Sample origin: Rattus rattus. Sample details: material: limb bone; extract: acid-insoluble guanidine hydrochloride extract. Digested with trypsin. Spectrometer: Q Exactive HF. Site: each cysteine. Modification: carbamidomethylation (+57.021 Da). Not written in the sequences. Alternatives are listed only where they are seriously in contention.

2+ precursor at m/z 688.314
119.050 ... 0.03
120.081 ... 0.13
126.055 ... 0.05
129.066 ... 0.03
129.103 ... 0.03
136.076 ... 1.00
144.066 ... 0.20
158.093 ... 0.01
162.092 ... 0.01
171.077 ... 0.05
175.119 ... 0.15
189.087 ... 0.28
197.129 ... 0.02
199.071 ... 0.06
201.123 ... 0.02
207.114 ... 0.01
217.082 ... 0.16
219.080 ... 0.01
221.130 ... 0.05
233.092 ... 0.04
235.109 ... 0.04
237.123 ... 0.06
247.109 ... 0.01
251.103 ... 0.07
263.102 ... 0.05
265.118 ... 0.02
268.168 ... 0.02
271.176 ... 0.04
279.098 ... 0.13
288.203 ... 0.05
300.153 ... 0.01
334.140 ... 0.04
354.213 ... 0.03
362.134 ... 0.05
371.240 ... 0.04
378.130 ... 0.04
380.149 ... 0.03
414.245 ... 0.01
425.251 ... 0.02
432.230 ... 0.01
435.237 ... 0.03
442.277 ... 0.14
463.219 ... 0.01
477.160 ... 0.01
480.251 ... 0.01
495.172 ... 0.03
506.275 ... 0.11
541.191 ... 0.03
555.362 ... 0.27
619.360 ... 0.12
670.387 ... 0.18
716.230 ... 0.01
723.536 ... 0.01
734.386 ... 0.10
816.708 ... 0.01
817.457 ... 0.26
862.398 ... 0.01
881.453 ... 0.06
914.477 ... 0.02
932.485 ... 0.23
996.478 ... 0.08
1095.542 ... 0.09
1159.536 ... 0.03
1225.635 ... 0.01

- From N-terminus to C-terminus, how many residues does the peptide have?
  11 amino acid residues.

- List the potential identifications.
  DTYDFDIAM[+15.9949]LR
Confidence: 99%

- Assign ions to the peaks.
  {"120.081": "immonium F", "136.076": "immonium Y", "158.093": "y1-NH3+", "175.119": "y1+", "189.087": "a2+", "199.071": "b2-H2O+", "217.082": "b2+", "219.080": "AM[+15.9949] internal", "235.109": "DF-CO internal", "237.123": "TY-CO internal", "247.109": "TY-H2O internal", "251.103": "YD-CO internal", "263.102": "DF internal", "265.118": "TY internal", "271.176": "y2-NH3+", "279.098": "YD internal", "288.203": "y2+", "300.153": "DIA internal", "362.134": "b3-H2O+", "371.240": "y3-CH4SO+", "378.130": "DFD internal", "380.149": "b3+", "432.230": "y7-H2O++", "435.237": "y3+", "442.277": "y4-CH4SO+", "477.160": "b4-H2O+", "495.172": "b4+", "506.275": "y4+", "541.191": "YDFD internal", "555.362": "y5-CH4SO+", "619.360": "y5+", "670.387": "y6-CH4SO+", "734.386": "y6+", "817.457": "y7-CH4SO+", "881.453": "y7+", "932.485": "y8-CH4SO+", "996.478": "y8+", "1095.542": "y9-CH4SO+", "1159.536": "y9+"}

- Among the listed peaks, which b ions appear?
  b2, b3 and b4.

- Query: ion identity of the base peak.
  It is immonium Y at m/z 136.076: the immonium ion of tyrosine.

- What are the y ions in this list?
  y1, y2, y3, y4, y5, y6, y7, y8 and y9.